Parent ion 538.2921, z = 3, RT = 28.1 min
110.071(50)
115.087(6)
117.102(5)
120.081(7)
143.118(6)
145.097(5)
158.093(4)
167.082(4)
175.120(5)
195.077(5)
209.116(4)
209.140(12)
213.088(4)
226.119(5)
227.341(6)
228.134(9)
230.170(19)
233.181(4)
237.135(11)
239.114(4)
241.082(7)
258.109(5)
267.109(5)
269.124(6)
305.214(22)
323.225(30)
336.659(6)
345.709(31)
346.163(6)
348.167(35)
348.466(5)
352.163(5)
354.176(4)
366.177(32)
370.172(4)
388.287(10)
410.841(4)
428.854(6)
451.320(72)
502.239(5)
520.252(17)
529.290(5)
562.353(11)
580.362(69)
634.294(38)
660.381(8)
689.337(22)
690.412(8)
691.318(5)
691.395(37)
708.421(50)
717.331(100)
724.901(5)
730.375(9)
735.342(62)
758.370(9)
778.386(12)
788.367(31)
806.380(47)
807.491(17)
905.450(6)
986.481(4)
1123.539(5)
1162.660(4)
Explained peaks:
m/z 451.320: y1
m/z 580.362: y2
m/z 708.421: y3
m/z 807.491: y4
m/z 237.135: b2
m/z 366.177: b3
m/z 520.252: b5
m/z 634.294: b6
m/z 735.342: b7
m/z 806.380: b8
m/z 905.450: b9
m/z 562.353: y2-18
m/z 690.412: y3-18
m/z 691.395: y3-17
m/z 345.709: y3-18^2
m/z 348.167: b3-18
m/z 502.239: b5-18
m/z 717.331: b7-18
m/z 788.367: b8-18
m/z 209.140: a2
m/z 778.386: a8
m/z 228.134: internal VQ
m/z 258.109: internal QE
m/z 269.124: internal PGN
m/z 370.172: internal PGNT
m/z 110.071: H immonium
m/z 305.214: intact tag
Candidates:
- HVEPGNTAVQEK[+304.2071] (0.99)
Monoisotopic mass: 1611.8541 Da; Error: +0.2 ppm; Explained intensity: 76%; Residues the ladder does not order: H1-V2, P4-G5

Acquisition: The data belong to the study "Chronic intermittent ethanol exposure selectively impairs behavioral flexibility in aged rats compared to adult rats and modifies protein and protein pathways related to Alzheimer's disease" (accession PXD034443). Source species: Rattus norvegicus. The digest was prepared with trypsin. Note that the instrument was Q Exactive HF.